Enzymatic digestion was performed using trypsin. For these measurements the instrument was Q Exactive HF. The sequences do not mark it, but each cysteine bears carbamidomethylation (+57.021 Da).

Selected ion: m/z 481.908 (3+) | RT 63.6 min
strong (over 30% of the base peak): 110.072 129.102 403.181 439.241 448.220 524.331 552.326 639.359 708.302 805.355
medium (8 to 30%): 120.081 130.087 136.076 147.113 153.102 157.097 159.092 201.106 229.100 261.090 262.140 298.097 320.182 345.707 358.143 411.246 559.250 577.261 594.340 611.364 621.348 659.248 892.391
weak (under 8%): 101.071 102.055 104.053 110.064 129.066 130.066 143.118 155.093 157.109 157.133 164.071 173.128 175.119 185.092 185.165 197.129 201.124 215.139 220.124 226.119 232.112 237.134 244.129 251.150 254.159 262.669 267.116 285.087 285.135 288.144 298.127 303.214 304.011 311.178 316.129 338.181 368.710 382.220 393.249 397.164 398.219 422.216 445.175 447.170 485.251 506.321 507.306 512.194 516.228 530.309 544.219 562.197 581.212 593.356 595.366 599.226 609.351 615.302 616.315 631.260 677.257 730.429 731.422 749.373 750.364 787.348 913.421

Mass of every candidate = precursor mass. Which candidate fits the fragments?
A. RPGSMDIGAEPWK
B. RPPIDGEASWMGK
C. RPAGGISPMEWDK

It's C: RPAGGISPMEWDK. Tally of matched b and y ions: 4 for A, 2 for B and 16 for C.

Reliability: high
Peak labels: y1 147.113; y2 262.140; y3 448.220; y4 577.261; y5 708.302; y6 805.355; y6^2+ 403.181; y7 892.391; b2 254.159; b4 382.220; b5 439.241; b5^2+ 220.124; b6 552.326; b7 639.359; b7^2+ 320.182; b8^2+ 368.710; y1-18 129.102; y1-17 130.087; y2-18 244.129; y4-18 559.250; y6-18 787.348; b2-17 237.134; b5-17 422.216; b7-18 621.348; b7-18^2+ 311.178; a5 411.246; a6 524.331; a7 611.364; int AG-28 101.071; int AG 129.066; int SP-28 157.097; int IS-28 173.128; int SP 185.092; int PM-28 201.106; int IS 201.124; int PAG 226.119; int PM 229.100; int ME 261.090; int EW 316.129; int PME 358.143; int SPME 445.175; int MEW 447.170; int PMEW 544.219; int MEWD 562.197; int PMEWD 659.248; immonium E 102.055; immonium M 104.053; immonium W 159.092